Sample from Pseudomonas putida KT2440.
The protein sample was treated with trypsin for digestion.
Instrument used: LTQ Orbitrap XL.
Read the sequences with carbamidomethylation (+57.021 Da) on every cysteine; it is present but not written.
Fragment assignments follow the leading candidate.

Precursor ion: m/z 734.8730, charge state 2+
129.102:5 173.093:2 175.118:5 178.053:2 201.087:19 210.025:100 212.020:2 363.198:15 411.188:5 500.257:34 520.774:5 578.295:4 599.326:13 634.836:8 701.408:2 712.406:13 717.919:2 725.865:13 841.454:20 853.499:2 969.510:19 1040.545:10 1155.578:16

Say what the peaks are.
175.118 -> y1, 363.198 -> y3, 500.257 -> y4, 599.326 -> y5, 712.406 -> y6, 841.454 -> y7, 969.510 -> y8, 1040.545 -> y9, 520.774 -> y9(2+), 1155.578 -> y10, 578.295 -> y10(2+), 634.836 -> y11(2+), 201.087 -> b2, 411.188 -> b4-H2O, 173.093 -> a2, 725.865 -> precursor-H2O(2+)

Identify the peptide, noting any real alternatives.
EALDAQELVHSTR - 0.99

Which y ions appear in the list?
y1, y3, y4, y5, y6, y7, y8, y9, y10 and y11.

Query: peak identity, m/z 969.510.
It is y8 at m/z 969.510: the last 8 residues (QELVHSTR), charge 1+.

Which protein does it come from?
Aminoglycoside phosphotransferase domain-containing protein (PP_4684, Q88DY4), residues 485 to 497.

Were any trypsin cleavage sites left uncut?
Zero.